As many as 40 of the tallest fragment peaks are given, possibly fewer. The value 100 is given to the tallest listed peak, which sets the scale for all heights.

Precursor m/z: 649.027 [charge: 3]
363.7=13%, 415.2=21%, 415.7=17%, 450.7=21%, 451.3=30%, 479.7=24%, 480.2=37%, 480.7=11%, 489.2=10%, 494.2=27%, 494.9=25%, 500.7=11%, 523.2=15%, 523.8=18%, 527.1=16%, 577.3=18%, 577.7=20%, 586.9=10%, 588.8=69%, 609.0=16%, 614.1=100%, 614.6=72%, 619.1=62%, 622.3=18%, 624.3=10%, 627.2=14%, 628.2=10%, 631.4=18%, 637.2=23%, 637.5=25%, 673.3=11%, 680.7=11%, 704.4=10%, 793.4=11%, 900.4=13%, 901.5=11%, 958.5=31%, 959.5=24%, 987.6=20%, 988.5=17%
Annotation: 480.2 is y10 2+, 489.2 is b2, 523.2 is y11 2+, 614.1 is y14-H2O 2+, 637.2 is b11 2+, 673.3 is y7, 680.7 is y15 2+, 793.4 is b15 2+, 900.4 is b7, 958.5 is y10, 987.6 is b8
Call: (+304.21)-IAPDAGASPSTGIAAVSR
Probability: 90%
Chemical formula: C77[13C]7H142N22[15N]2O28 | Calculated monoisotopic mass: 1944.0601 Da | Bond coverage: 6 of 17

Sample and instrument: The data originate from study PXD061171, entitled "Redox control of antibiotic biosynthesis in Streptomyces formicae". Sample source (organism): Streptomyces formicae. Sample details: material: whole-cell biomass; medium: SFM agar; time: 5 days growth. Digested with trypsin. How were the spectra acquired? On Orbitrap Eclipse, using CID. Low-resolution MS/MS; allow 0.5 m/z on fragment masses.